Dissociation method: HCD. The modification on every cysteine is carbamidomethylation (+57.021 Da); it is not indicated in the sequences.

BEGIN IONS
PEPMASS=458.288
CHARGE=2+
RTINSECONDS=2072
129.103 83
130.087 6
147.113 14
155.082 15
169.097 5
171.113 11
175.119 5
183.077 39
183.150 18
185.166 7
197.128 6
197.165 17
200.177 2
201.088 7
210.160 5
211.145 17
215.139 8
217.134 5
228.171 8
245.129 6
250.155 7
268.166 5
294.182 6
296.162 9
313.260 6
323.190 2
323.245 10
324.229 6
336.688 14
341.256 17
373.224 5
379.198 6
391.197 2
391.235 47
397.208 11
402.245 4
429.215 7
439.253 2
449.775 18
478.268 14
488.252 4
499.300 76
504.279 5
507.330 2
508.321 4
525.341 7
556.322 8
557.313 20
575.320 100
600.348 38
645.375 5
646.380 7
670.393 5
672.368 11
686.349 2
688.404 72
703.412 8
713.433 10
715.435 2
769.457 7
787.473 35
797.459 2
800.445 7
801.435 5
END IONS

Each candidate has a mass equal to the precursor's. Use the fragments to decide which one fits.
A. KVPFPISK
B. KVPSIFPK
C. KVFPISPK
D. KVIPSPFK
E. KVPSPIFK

KVIPSPFK (D).

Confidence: confident, 99%
Fragment matches: y1 147.113, y2 294.182, y3 391.235, y4 478.268, y5 575.320, y6 688.404, y7 787.473, b2 228.171, b3 341.256, b5 525.341, b7 769.457, y1-H2O 129.103, y1-NH3 130.087, y3-H2O 373.224, y5-H2O 557.313, y6-H2O 670.393, b2-H2O 210.160, b2-NH3 211.145, b3-H2O 323.245, b3-NH3 324.229, b5-H2O 507.330, a2 200.177, a3 313.260, prec-NH3++ 449.775, int(PF-CO) 217.134, int(PF) 245.129, int(PSPF) 429.215